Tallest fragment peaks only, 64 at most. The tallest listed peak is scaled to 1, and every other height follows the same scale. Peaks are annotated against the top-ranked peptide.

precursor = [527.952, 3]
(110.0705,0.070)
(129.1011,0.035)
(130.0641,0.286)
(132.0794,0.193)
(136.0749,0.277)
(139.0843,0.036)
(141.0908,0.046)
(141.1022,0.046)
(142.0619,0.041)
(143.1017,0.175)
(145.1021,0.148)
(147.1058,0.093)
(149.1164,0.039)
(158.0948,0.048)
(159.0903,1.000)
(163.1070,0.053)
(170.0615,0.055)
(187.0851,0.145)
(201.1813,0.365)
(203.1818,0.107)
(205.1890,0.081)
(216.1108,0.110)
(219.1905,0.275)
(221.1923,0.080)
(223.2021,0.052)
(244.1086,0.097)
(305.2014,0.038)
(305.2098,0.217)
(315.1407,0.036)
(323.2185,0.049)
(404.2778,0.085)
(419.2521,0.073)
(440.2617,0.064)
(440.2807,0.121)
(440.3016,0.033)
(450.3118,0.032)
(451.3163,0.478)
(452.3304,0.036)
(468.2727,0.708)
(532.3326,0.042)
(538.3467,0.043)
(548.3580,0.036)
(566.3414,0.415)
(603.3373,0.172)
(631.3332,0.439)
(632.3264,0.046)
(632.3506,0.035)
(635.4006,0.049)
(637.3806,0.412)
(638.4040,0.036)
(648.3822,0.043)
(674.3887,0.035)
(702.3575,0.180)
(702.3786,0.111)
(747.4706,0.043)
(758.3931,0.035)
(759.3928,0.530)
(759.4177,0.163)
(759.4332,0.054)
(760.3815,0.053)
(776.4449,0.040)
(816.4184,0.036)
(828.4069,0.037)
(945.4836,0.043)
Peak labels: y1 at 451.3163, y2 at 566.3414, y3 at 637.3806, b1 at 468.2727, b2 at 631.3332, b3 at 702.3786, b4 at 759.3928, b5 at 945.4836, a1 at 440.2807, a2 at 603.3373, internal-GW-28 at 216.1108, internal-GW at 244.1086, internal-AGW at 315.1407, immonium Y at 136.0749, immonium W at 159.0903, tag ion at 305.2098
Match: [iTRAQ8plex]-YYAGWADK[iTRAQ8plex], probability 99%
Formula: C61[13C]14H108N16[15N]2O19
Calculated monoisotopic mass: 1580.8449 Da
Matched intensity: 57%
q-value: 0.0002
Observed mass: 1580.834 Da

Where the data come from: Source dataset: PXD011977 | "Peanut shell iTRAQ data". The sample is from Arachis hypogaea. Experimental condition: run type: fraction series; material: shell; extract: high-pH reversed-phase peptide fraction; itraq channels: mixed treatment conditions. Protease used: trypsin. The instrument in this experiment was TripleTOF 5600.